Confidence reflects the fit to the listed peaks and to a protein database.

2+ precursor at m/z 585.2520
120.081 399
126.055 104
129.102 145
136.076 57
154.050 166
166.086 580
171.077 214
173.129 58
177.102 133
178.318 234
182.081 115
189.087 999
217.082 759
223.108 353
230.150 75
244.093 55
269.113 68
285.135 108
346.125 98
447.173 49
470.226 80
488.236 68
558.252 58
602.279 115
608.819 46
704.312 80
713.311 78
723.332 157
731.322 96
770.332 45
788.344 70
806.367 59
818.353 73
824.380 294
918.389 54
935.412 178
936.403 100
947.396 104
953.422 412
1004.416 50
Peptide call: SEETKENEGF [0.99]
Modified residues: none; Calculated monoisotopic mass: 1168.4884 Da; Error: +0.9 ppm; Bonds covered: 7 of 9; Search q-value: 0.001; From protein: Complement C3 (C3, P01024); Neutral mass: 1168.489 Da; Order not fixed by the main ion series: S1-E2, K5-E6
Annotation: 189.087 a2, 217.082 b2, 166.086 y1, 953.422 y8, 120.081 immonium F, 223.108 y2, 824.380 y7, 935.412 y8-H2O, 723.332 y6, 947.396 b8, 936.403 y8-NH3, 346.125 b3, 704.312 b6, 230.150 int TK, 818.353 b7, 488.236 int EETK, 806.367 y7-H2O, 244.093 int EN, 1004.416 b9, 447.173 b4

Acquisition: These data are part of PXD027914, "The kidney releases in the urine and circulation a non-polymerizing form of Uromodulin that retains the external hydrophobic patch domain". Organism of origin: Homo sapiens. Experimental condition: method: Orbitrap Fusion Lumos, chymotrypsin digest, EThcD. Digestion was done with chymotrypsin. Fragmentation = HCD.